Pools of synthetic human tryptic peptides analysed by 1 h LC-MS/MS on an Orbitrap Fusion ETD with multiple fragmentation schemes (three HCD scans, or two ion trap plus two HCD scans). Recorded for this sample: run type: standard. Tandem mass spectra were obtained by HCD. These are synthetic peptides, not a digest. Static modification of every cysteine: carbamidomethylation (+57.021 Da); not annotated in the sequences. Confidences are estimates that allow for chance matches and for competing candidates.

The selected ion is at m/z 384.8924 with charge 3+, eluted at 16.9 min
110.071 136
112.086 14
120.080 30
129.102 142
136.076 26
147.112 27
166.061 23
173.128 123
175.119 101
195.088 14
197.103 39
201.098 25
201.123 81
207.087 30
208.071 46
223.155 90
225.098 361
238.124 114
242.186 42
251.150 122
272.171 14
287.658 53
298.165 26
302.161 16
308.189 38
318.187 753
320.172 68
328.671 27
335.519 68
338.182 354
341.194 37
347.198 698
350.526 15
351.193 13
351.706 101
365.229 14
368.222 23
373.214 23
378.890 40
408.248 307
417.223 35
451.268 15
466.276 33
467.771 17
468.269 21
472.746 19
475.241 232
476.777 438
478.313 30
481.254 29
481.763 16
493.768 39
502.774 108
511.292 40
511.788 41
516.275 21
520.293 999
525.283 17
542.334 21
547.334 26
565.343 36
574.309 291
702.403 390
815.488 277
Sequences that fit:
1) ISHLKVHYR | 99%
Mods: none | Calculated monoisotopic mass: 1151.6564 Da | Precursor error: -0.9 ppm | Explained intensity: 86% | Cleavages seen: 8 of 8 | Stretches of unproven order: none
Interpreted peaks: 175.119 (y1); 475.241 (y3); 238.124 (y3++); 574.309 (y4); 287.658 (y4++); 702.403 (y5); 351.706 (y5++); 476.777 (y7++); 318.187 (y7+++); 520.293 (y8++); 347.198 (y8+++); 201.123 (b2); 338.182 (b3); 451.268 (b4); 815.488 (b7); 408.248 (b7++); 468.269 (y7-NH3++); 511.292 (y8-H2O++); 320.172 (b3-H2O); 173.128 (a2); 378.890 (precursor-H2O+++); 197.103 (int(SH-CO)); 207.087 (int(SH-H2O)); 223.155 (int(HL-CO)); 225.098 (int(SH)); 242.186 (int(LK)); 251.150 (int(HL)); 365.229 (int(KVH)); 466.276 (int(SHLK)); 478.313 (int(HLKV)); 110.071 (imm. H); 112.086 (imm. R-NH3); 136.076 (imm. Y)